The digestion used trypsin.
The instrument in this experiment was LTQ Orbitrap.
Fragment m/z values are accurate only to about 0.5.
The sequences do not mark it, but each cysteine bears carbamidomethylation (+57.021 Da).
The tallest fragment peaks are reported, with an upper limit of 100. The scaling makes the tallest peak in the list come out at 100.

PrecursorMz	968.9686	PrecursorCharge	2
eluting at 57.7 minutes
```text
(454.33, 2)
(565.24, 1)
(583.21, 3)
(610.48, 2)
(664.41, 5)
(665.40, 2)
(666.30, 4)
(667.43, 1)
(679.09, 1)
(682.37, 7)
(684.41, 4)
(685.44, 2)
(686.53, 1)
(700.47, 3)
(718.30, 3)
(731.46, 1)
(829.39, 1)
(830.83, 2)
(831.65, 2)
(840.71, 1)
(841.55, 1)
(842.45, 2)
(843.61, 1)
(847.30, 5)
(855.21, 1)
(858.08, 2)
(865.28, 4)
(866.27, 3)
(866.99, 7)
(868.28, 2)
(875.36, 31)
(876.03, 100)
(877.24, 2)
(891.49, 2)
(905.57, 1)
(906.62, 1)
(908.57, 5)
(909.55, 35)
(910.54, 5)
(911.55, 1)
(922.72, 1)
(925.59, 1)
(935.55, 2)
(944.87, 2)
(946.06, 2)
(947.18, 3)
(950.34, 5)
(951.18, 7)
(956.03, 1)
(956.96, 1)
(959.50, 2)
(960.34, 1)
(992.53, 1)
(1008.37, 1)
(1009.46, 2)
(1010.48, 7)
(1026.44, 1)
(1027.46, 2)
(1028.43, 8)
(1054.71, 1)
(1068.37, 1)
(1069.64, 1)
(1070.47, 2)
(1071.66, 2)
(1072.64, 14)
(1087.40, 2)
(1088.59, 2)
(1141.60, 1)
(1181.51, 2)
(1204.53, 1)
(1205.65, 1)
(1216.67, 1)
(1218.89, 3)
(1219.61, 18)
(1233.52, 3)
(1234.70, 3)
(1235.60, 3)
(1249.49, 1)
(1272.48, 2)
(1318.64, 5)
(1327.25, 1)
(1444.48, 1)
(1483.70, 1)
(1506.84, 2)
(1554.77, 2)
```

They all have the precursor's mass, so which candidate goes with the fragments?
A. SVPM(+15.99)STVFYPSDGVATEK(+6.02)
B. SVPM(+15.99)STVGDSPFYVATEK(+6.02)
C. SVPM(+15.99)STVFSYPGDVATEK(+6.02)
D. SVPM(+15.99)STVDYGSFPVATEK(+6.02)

Pick A, SVPM(+15.99)STVFYPSDGVATEK(+6.02).

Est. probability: 0.95
Peak identities: 718.30 = b7; 847.30 = b8-H2O; 865.28 = b8; 866.99 = y16-H2O²⁺; 876.03 = y16²⁺; 909.55 = y9; 910.54 = y9+i; 1010.48 = b9-H2O; 1028.43 = b9; 1072.64 = y10; 1219.61 = y11; 1318.64 = y12; 1506.84 = y14